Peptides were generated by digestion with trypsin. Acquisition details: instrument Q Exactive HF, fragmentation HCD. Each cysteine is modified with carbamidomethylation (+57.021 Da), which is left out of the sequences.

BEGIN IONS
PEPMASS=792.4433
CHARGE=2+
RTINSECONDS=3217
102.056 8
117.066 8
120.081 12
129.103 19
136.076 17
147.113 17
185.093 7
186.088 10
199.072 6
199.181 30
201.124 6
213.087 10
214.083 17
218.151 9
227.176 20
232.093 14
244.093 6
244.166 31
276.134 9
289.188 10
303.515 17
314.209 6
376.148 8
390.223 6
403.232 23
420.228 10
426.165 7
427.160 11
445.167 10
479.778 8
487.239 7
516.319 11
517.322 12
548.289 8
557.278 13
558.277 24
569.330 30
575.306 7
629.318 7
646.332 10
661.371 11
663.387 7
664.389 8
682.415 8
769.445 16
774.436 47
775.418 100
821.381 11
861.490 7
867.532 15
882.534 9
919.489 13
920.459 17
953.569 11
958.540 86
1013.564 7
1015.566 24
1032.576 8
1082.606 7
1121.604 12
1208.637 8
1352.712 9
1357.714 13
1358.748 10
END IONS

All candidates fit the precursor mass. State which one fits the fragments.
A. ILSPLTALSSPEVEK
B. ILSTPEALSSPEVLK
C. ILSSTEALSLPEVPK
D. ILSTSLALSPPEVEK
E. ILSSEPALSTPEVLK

ILSSTEALSLPEVPK, listed as C. Ion matches (b and y): 4 for A, 4 for B, 12 for C, 5 for D and 4 for E.

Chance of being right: 90%
Assignments: 102.056 -> imm(E) | 129.103 -> y(1)-18 | 147.113 -> y(1) | 199.181 -> a(2) | 227.176 -> b(2) | 244.166 -> y(2) | 314.209 -> b(3) | 569.330 -> y(5) | 682.415 -> y(6) | 769.445 -> y(7) | 882.534 -> y(8) | 953.569 -> y(9) | 1015.566 -> b(10) | 1082.606 -> y(10) | 1357.714 -> y(13)